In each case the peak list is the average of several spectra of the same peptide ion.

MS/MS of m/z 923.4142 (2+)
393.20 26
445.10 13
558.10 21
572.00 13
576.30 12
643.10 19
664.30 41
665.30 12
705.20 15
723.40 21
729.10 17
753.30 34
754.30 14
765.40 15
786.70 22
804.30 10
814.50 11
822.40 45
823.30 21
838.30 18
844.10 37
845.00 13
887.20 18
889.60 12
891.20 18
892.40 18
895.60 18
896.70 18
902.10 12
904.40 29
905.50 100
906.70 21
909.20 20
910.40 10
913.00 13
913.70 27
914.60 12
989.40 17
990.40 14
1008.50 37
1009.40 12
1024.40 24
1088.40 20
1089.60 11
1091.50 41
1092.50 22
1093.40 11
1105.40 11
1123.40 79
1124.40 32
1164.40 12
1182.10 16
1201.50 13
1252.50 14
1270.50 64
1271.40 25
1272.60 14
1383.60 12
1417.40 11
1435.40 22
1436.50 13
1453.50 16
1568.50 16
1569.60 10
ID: EAFDLFDADGTGTIDMK (high, 99%)
Explained intensity: 40%
Ions assigned:
  393.20 y3+ +DMK
  664.30 y6+ +GTI
  765.40 y7+ +T
  822.40 y8+ +G
  1008.50 y10+ +AD
  1123.40 y11+ +D
  1270.50 y12+ +F
  1383.60 y13+ +L
  576.30 b5+
  723.40 b6+ +F
  838.30 b7+ +D
  1024.40 b9+ +AD
  1453.50 b14+
  1252.50 y12-H2O+
  445.10 b4-H2O+
  1164.40 b11-H2O+
  665.30 y6+ iso1
  823.30 y8+ iso1
  1009.40 y10+ iso1
  1124.40 y11+ iso1
  1271.40 y12+ iso1

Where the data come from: Sampled organism(s): Rattus norvegicus. Dissociation method: CID. The fragment scans are low resolution (about ±0.5 m/z).